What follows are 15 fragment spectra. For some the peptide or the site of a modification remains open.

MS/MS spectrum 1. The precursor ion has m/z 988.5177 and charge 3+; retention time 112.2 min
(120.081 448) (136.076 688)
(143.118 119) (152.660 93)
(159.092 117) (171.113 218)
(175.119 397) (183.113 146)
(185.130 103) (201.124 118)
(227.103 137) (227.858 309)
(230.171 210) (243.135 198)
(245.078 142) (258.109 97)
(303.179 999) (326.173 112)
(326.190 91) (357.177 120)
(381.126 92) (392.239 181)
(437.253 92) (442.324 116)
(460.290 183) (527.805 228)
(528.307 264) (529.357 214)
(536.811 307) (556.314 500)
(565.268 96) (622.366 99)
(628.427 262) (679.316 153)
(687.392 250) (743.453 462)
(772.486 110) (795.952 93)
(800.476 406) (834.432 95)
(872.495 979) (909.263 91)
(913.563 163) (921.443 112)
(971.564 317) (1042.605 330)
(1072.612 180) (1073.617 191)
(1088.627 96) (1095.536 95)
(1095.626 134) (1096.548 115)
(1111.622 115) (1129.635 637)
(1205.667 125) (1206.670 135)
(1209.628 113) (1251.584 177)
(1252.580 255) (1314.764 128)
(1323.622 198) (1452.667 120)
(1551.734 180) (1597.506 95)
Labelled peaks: {"120.081": "imm. F", "143.118": "int. GI-CO", "171.113": "int. GI", "175.119": "y1", "183.113": "int. LS-H2O", "185.130": "int. IA", "201.124": "int. LS", "230.171": "tag ion", "243.135": "int. LE", "245.078": "int. DE", "258.109": "int. EAG", "303.179": "y2", "357.177": "int. LEN", "442.324": "b2", "529.357": "b3", "628.427": "b4", "679.316": "y5", "743.453": "b5", "872.495": "b6", "921.443": "y7", "971.564": "b7", "1072.612": "b8", "1073.617": "b8 iso1", "1111.622": "b9-H2O", "1129.635": "b9", "1251.584": "y10", "1252.580": "y10 iso1"}
ID: (+229.16)-VLSVDEVTGIAVVEAGC(+57.02)ILENFDQR isolated at M+1, probability 0.99

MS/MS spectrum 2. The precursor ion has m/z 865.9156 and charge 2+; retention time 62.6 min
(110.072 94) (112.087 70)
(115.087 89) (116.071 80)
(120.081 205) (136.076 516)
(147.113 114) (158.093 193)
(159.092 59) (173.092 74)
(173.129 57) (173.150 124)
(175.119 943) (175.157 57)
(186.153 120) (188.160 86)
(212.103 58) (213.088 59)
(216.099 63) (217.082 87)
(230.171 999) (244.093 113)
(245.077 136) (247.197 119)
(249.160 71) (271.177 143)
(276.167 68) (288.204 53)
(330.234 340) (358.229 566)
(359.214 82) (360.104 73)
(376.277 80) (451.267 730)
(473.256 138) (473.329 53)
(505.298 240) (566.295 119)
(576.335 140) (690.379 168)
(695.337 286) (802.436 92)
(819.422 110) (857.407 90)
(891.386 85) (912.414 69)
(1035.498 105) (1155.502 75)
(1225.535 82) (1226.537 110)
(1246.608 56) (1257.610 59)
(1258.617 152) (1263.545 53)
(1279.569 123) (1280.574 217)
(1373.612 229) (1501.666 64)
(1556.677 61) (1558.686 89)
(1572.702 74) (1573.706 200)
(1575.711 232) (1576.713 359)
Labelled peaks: {"112.087": "imm. R-NH3", "120.081": "imm. F", "136.076": "imm. Y", "158.093": "y1-NH3", "175.119": "y1", "216.099": "int. NE-CO", "217.082": "int. TD", "230.171": "tag ion", "244.093": "int. NE", "245.077": "int. DE", "271.177": "y2-NH3", "288.204": "y2", "330.234": "a1", "358.229": "b1", "360.104": "int. DED", "451.267": "y3", "505.298": "b2", "566.295": "y4", "576.335": "b3", "690.379": "b4", "695.337": "y5", "819.422": "b5", "1035.498": "b7", "1225.535": "y10", "1226.537": "y10 iso1", "1279.569": "b9", "1280.574": "b9 iso1"}
ID: (+229.16)-QFANETDEDYLR isolated at M+1, probability 0.99

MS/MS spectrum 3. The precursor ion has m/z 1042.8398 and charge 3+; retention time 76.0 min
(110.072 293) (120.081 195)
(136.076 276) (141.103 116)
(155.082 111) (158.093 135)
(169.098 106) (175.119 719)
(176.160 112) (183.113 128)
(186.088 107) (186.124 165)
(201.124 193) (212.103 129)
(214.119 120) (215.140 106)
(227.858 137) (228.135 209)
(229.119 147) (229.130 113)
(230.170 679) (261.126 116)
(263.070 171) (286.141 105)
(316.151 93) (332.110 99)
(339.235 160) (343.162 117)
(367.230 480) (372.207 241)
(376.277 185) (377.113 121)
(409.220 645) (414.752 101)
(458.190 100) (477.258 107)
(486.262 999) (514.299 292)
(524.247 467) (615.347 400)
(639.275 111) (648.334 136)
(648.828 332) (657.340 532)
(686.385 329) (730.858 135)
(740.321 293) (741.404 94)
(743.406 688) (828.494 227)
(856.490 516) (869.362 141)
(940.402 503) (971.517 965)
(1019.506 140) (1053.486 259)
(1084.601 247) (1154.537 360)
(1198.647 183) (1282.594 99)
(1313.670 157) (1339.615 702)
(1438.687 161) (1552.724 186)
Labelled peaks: {"110.072": "imm. H", "120.081": "imm. F", "136.076": "imm. Y", "158.093": "y1-NH3", "175.119": "y1", "186.088": "int. GQ", "186.124": "int. NV-CO", "201.124": "int. ID-CO", "214.119": "int. NV", "215.140": "int. TL", "228.135": "int. LN", "229.119": "int. ID", "229.130": "y2-NH3", "230.170": "tag ion", "261.126": "int. M(+15.99)I", "263.070": "int. DM(+15.99)", "286.141": "int. GID", "332.110": "int. TDD", "339.235": "a1", "343.162": "int. DLN", "367.230": "b1", "372.207": "b5++", "377.113": "int. NDM(+15.99)", "409.220": "y3", "458.190": "int. DLND", "477.258": "b7-H2O++", "486.262": "b7++", "514.299": "b2", "524.247": "y4", "615.347": "b3", "639.275": "y5", "648.334": "b10-H2O++", "648.828": "b10-NH3++", "657.340": "b10++", "686.385": "b4", "730.858": "b11++", "740.321": "y6", "743.406": "b5", "828.494": "a6", "856.490": "b6", "869.362": "y7", "940.402": "y8", "971.517": "b7", "1053.486": "y9", "1084.601": "b8", "1154.537": "y10", "1198.647": "b9", "1282.594": "y11", "1313.670": "b10", "1339.615": "y12", "1438.687": "y13", "1552.724": "y14"}
ID: (+229.16)-HFTAGIDLNDM(+15.99)INVGQTLAETDDYAR isolated at M+1, probability 0.99

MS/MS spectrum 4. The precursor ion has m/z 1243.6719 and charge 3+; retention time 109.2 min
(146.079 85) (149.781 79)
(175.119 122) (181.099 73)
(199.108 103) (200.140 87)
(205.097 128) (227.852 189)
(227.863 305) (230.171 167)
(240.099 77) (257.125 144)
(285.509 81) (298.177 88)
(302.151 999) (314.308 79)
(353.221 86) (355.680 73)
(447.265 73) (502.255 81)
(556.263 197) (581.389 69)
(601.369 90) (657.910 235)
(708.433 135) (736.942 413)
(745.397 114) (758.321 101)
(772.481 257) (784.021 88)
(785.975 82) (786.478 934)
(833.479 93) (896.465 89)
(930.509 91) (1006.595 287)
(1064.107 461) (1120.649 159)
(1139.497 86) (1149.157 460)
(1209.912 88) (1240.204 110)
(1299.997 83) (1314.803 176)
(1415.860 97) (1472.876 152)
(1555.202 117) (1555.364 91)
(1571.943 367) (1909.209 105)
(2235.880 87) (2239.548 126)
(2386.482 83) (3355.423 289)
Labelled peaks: {"181.099": "int. PT-H2O", "199.108": "int. PT", "205.097": "y1", "230.171": "tag ion", "257.125": "int. QQ", "298.177": "int. VPT", "302.151": "y2", "556.263": "int. PTLED", "601.369": "b7++", "657.910": "b8++", "708.433": "b9++", "736.942": "b10++", "745.397": "b5", "786.478": "b11++", "1006.595": "b15++", "1064.107": "b16++", "1120.649": "b17++", "1149.157": "b18++", "1240.204": "b20-H2O++", "1314.803": "b8", "1415.860": "b9", "1472.876": "b10", "1571.943": "b11"}
ID: (+229.16)-EAVTDK(+229.16)VLTGVPTLEDLGVTLTTMEQQVPW, probability 0.90

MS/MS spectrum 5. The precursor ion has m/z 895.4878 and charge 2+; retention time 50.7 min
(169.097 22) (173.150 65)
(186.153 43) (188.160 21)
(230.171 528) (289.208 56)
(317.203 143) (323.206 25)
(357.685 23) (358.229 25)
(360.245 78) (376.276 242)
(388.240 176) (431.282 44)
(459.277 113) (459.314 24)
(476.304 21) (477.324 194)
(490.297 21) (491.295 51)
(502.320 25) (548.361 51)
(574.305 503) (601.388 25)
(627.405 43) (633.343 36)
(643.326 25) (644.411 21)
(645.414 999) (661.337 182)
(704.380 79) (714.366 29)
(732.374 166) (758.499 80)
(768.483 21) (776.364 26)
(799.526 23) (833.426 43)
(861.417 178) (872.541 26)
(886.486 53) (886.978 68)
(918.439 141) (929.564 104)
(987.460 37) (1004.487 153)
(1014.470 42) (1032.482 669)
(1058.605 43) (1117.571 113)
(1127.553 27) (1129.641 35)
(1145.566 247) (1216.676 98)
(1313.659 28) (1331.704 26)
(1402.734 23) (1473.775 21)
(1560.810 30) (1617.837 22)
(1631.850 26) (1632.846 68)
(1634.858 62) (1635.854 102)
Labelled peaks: {"230.171": "tag ion", "358.229": "b1", "376.276": "y1", "459.277": "a2", "574.305": "b3", "633.343": "a4", "643.326": "b4-H2O", "661.337": "b4", "776.364": "b5", "799.526": "y5", "886.486": "prec-H2O++", "886.978": "prec-NH3++", "1129.641": "y9", "1216.676": "y10"}
ID: (+229.16)-QESSN(+0.98)GGTPVINK(+229.16), probability 0.95

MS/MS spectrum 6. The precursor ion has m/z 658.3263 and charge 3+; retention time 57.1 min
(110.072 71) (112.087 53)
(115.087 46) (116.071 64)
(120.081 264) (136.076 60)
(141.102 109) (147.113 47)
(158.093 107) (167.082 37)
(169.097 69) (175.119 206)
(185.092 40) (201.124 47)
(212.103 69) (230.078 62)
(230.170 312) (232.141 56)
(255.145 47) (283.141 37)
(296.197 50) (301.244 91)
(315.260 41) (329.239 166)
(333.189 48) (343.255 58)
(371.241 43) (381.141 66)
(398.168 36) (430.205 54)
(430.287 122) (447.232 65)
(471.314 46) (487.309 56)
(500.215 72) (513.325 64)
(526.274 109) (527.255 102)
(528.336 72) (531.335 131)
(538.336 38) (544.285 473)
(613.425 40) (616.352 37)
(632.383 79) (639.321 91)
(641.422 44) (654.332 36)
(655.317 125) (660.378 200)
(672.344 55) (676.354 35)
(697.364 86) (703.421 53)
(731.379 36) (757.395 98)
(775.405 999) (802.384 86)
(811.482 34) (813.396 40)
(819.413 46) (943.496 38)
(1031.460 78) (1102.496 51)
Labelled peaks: none made
ID: unassigned

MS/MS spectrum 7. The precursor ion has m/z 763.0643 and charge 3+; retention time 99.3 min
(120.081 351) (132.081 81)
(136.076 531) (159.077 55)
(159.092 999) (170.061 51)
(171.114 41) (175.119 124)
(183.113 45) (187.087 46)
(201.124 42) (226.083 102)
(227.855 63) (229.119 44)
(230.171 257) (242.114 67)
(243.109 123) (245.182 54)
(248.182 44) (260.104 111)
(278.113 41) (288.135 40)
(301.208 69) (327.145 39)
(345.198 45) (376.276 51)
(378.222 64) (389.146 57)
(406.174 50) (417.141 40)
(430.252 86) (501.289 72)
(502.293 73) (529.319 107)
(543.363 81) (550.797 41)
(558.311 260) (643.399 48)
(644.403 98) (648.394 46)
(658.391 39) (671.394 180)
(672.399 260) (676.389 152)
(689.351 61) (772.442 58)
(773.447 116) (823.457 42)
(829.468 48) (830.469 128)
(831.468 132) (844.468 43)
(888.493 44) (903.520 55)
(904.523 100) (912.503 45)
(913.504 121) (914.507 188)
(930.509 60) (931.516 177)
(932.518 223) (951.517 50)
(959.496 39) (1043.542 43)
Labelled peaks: {"120.081": "imm. F", "136.076": "imm. Y", "159.092": "imm. W", "175.119": "y1", "230.171": "tag ion", "417.141": "int. DWD", "529.319": "b3", "543.363": "y5", "648.394": "a4", "658.391": "y6", "676.389": "b4", "823.457": "b5", "844.468": "y7", "951.517": "b6", "959.496": "y8"}
ID: (+229.16)-IGEFFQVNYDWDLLAAR isolated at M+1, probability 0.95

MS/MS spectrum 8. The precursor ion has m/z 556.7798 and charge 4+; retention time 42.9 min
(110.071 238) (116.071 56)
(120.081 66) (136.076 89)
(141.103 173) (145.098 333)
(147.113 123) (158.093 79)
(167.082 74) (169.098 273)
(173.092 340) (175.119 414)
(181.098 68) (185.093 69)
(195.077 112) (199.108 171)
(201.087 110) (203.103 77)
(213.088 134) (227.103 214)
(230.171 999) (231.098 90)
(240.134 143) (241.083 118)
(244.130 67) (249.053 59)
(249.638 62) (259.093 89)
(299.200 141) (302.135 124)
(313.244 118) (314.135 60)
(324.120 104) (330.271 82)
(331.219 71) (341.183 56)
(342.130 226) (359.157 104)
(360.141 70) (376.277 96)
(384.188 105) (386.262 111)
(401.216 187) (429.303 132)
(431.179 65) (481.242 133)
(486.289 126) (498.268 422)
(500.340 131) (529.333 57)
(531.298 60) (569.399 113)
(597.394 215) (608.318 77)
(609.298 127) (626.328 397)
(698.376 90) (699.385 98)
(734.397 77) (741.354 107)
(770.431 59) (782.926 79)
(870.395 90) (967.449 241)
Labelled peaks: {"145.098": "a2", "158.093": "y1-NH3", "173.092": "b2", "175.119": "y1", "230.171": "tag ion", "240.134": "int. PAA", "249.638": "y4++", "302.135": "b3", "324.120": "int. PED-H2O", "342.130": "int. PED", "360.141": "int. EET", "384.188": "y3-NH3", "401.216": "y3", "431.179": "b4", "481.242": "y4-NH3", "498.268": "y4", "500.340": "int. AAK(+229.16)", "597.394": "int. PAAK(+229.16)", "608.318": "y5-H2O", "609.298": "y5-NH3", "626.328": "y5", "698.376": "y10++", "699.385": "int. K(+229.16)PED", "741.354": "y6", "870.395": "y7", "967.449": "y8"}
ID: TAEETEPAAK(+229.16)PEDQPPER, probability 0.99

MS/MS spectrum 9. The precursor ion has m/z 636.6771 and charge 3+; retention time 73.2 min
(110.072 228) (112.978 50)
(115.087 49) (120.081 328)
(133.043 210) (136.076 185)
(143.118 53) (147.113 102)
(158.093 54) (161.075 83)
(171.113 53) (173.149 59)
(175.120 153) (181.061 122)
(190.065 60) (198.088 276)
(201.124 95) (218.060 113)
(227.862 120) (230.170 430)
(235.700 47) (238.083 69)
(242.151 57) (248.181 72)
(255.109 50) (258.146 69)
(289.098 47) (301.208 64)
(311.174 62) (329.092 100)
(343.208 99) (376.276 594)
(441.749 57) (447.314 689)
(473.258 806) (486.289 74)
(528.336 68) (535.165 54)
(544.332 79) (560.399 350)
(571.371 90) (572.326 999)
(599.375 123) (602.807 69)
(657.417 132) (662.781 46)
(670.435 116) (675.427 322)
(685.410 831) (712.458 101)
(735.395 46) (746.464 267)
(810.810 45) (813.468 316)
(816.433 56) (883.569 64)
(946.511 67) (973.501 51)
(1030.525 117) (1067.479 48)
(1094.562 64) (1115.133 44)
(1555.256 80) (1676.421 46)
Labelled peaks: {"133.043": "imm. C(cam)", "190.065": "int. C(+57.02)G-CO", "218.060": "int. C(+57.02)G", "230.170": "tag ion", "242.151": "int. IQ", "289.098": "int. QC(+57.02)", "301.208": "b1", "376.276": "y1", "447.314": "y2", "473.258": "b3", "544.332": "a4", "560.399": "y3", "572.326": "b4", "602.807": "y9-H2O++", "657.417": "y4-H2O", "675.427": "y4", "685.410": "b5", "746.464": "y5", "813.468": "b6", "973.501": "b7", "1030.525": "b8", "1094.562": "y8"}
ID: (+229.16)-AGDVIQC(+57.02)GMADLAK(+229.16) isolated at M+1, probability 0.99

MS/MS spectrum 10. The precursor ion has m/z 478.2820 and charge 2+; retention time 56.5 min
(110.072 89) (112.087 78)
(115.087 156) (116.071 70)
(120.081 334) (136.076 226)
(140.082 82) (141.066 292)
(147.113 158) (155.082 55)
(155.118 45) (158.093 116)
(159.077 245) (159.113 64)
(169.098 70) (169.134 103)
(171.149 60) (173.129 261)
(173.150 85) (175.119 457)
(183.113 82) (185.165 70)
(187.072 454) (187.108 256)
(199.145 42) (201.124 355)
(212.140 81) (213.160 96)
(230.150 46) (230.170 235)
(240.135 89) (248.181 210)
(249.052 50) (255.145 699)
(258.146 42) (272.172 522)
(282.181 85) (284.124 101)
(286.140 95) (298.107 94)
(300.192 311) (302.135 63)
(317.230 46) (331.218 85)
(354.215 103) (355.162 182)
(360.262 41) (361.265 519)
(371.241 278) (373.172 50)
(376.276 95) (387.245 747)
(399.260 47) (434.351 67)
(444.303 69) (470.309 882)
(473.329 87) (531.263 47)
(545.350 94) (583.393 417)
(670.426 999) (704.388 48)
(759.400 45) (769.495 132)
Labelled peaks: {"112.087": "imm. R-NH3", "158.093": "y1-NH3", "159.077": "a2", "159.113": "int. VS-CO", "169.098": "int. VS-H2O", "171.149": "int. VV-CO", "173.129": "int. SI-CO", "175.119": "y1", "183.113": "int. SI-H2O", "185.165": "int. IV-CO", "187.072": "b2", "187.108": "int. VS", "199.145": "int. VV", "201.124": "int. SI", "213.160": "int. IV", "255.145": "y2-NH3", "258.146": "a3", "272.172": "y2", "282.181": "int. VSI-H2O", "284.124": "int. DVS-H2O", "286.140": "b3", "300.192": "int. VSI", "302.135": "int. DVS", "354.215": "y3-NH3", "355.162": "b4-H2O", "371.241": "y3", "373.172": "b4", "399.260": "int. VSIV", "470.309": "y4", "583.393": "y5", "670.426": "y6", "769.495": "y7"}
ID: ADVSIVVPR, probability 0.99

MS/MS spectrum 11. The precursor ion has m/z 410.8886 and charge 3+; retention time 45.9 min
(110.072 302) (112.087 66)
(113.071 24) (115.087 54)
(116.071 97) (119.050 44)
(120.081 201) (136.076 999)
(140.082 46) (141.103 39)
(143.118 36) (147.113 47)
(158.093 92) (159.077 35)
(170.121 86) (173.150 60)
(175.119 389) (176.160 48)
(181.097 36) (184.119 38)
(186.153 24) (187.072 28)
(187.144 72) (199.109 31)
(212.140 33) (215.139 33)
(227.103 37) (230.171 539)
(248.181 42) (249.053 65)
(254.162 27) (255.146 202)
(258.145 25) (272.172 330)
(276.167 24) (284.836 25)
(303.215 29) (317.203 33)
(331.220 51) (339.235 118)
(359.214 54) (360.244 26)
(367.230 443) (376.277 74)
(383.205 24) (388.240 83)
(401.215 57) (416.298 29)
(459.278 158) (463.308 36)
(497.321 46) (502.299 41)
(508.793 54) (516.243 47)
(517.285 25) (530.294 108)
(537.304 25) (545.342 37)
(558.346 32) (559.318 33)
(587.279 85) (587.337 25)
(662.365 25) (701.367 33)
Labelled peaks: {"110.072": "imm. H", "112.087": "imm. R-NH3", "136.076": "imm. Y", "158.093": "y1-NH3", "159.077": "int. AD-CO", "175.119": "y1", "184.119": "b1++", "187.072": "int. AD", "199.109": "int. EP-CO", "227.103": "int. EP", "230.171": "tag ion", "254.162": "y2-H2O", "255.146": "y2-NH3", "272.172": "y2", "339.235": "a1", "367.230": "b1", "383.205": "y3-H2O", "401.215": "y3", "502.299": "a2", "516.243": "y4", "530.294": "b2", "587.279": "y5"}
ID: (+229.16)-HYLADEPR isolated at M+1, probability 0.99

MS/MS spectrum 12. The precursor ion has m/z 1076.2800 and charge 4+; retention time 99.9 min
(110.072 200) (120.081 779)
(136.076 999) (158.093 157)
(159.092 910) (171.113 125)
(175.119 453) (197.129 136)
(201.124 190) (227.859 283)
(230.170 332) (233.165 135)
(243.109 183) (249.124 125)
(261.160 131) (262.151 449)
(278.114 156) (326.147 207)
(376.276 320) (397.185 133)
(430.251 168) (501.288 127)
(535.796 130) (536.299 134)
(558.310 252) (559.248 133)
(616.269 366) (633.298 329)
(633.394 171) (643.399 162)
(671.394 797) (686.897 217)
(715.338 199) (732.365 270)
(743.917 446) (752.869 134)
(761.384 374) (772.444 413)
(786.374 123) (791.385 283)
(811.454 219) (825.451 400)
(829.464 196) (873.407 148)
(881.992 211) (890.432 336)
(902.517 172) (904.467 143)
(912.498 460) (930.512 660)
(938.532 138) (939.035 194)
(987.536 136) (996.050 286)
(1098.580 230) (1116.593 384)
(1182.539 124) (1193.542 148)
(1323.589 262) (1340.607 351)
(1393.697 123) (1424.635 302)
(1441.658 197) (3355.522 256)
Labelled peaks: {"120.081": "imm. F", "136.076": "imm. Y", "158.093": "y1-NH3", "175.119": "y1", "230.170": "tag ion", "643.399": "int. VADK(+229.16)", "686.897": "b9++", "743.917": "b10++", "791.385": "y7", "825.451": "b11++", "881.992": "b12++", "904.467": "y8", "938.532": "b13++", "939.035": "b13++ iso1", "987.536": "b14-NH3++", "996.050": "b14++", "1193.542": "y10", "1323.589": "y11-NH3", "1340.607": "y11", "1424.635": "y12-NH3", "1441.658": "y12"}
ID: (+229.16)-DVADK(+229.16)GSIQNYLIDLTDGGFDYTFEC(+57.02)IGNVNTMR isolated at M+2, probability 0.90

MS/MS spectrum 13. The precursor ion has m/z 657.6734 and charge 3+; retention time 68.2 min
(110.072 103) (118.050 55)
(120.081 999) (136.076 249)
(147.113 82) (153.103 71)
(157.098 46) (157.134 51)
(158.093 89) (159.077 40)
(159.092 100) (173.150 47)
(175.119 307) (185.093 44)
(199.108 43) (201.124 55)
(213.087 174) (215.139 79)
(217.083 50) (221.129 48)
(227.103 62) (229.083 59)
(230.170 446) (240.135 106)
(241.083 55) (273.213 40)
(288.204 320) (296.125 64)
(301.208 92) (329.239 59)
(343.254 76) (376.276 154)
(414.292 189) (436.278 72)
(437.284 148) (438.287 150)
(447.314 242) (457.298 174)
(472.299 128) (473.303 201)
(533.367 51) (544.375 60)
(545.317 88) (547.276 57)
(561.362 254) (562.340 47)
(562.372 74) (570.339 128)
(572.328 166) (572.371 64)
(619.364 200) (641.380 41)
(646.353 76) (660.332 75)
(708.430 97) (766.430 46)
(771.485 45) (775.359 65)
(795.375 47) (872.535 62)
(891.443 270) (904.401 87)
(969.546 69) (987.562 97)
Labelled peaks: {"120.081": "imm. F", "230.170": "tag ion", "329.239": "b1", "376.276": "y1", "447.314": "y2", "457.298": "b2", "545.317": "y3-NH3", "562.340": "y3", "572.328": "b3", "619.364": "y4", "766.430": "y5", "891.443": "b6"}
ID: (+229.16)-VQDFGDPDTFGDAK(+229.16) isolated at M+1, probability 0.90

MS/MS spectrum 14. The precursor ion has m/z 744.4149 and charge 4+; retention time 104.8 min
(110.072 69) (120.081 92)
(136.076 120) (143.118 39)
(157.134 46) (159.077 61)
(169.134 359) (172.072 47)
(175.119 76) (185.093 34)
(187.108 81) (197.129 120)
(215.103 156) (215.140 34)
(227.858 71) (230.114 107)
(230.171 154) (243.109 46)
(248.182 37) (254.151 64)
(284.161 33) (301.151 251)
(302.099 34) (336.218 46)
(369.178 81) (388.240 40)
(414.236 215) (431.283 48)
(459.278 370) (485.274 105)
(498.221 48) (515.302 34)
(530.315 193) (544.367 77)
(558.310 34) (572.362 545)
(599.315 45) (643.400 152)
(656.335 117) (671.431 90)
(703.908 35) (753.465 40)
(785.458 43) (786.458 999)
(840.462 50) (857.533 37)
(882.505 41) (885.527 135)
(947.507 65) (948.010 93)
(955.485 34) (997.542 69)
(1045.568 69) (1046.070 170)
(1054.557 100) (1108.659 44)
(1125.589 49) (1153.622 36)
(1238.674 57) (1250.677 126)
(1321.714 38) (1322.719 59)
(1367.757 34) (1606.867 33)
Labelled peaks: none made
ID: unidentified

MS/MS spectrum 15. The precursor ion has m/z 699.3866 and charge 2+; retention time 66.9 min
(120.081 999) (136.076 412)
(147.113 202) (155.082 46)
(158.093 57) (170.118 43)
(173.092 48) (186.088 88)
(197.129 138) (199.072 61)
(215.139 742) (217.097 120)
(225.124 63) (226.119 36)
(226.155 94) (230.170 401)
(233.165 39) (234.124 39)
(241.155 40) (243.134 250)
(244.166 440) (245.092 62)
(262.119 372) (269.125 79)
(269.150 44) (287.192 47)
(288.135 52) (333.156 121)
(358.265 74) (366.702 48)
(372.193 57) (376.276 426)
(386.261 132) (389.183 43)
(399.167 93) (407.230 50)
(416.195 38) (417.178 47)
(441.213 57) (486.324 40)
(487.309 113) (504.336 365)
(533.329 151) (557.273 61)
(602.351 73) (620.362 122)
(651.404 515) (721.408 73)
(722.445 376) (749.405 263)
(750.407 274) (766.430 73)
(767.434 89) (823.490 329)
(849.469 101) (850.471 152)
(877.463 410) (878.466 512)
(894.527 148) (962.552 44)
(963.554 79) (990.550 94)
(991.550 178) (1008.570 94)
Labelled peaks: {"120.081": "imm. F", "155.082": "int. AT-H2O", "158.093": "int. NA-CO", "173.092": "int. AT", "186.088": "int. NA", "215.139": "a2", "225.124": "b2-H2O", "230.170": "tag ion", "234.124": "int. FN-CO", "243.134": "b2", "262.119": "int. FN", "333.156": "int. FNA", "358.265": "y1-H2O", "372.193": "b3-H2O", "376.276": "y1", "486.324": "y2-H2O", "487.309": "y2-NH3", "504.336": "y2", "557.273": "b5-H2O", "651.404": "y3", "722.445": "y4", "823.490": "y5", "894.527": "y6", "990.550": "y7-H2O", "991.550": "y7-NH3", "1008.570": "y7"}
ID: EIFNATAFQK(+229.16), probability 0.99

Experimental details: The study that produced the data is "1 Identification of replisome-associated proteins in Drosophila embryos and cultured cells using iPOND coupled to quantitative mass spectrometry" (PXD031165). The analysed material came from Drosophila melanogaster. Sample details: extract: iPOND streptavidin pull-down of EdU-labelled nascent chromatin; multiplexed conditions: EdU pulse and thymidine chase replicates. Proteins were subjected to digestion with trypsin. Fragmentation: HCD.